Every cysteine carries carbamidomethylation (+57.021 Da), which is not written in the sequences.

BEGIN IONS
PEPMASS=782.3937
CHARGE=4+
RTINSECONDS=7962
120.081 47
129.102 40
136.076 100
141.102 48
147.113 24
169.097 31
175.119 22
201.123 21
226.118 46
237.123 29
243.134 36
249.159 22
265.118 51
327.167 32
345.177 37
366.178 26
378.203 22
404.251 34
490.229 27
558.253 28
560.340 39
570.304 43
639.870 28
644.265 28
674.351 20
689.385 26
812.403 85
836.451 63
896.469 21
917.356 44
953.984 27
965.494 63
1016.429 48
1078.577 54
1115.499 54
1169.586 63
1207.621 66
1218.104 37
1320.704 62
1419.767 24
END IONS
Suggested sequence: GSVTYIAPPGNYDASDVVLELEFEGVKEK
Confidence in the match: 99%
Modifications: none; Calculated mass: 3125.5445 Da; Share of listed intensity explained: 82%; Bond coverage: 15 of 28; Source protein: V-type proton ATPase catalytic subunit A (Atp6v1a, P50516); Protein's organism: Mus musculus; Measured neutral mass: 3125.546 Da; Order not fixed by the main ion series: G1-T4, Y5-A7, P9-Y12, A14-V17, G25-V26, K27-E28
Peak assignments: 147.113 [y_1+], 404.251 [y_3+], 560.340 [y_5+], 689.385 [y_6+], 836.451 [y_7+], 965.494 [y_8+], 1078.577 [y_9+], 1207.621 [y_10+], 1320.704 [y_11+], 1419.767 [y_12+], 896.469 [y_16++], 953.984 [y_17++], 1169.586 [y_21++], 1218.104 [y_22++], 812.403 [y_22+++], 345.177 [b_4+], 129.102 [y_1-H2O+], 226.118 [b_3-H2O+], 327.167 [b_4-H2O+], 490.229 [b_5-H2O+], 674.351 [b_7-H2O+], 141.102 [internal AP-CO], 169.097 [internal AP], 201.123 [internal VT], 237.123 [internal TY-CO], 243.134 [internal LE], 265.118 [internal TY], 366.178 [internal PPGN], 378.203 [internal TYI], 644.265 [internal PPGNYD], 120.081 [imm. F], 136.076 [imm. Y]

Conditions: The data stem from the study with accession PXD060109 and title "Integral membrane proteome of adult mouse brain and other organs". Taxon: Mus musculus. Experimental condition: genotype: wild type; material: forebrain; extract: integral membrane fraction (carbonate-extracted); time: adult. The protein sample was treated with trypsin for digestion.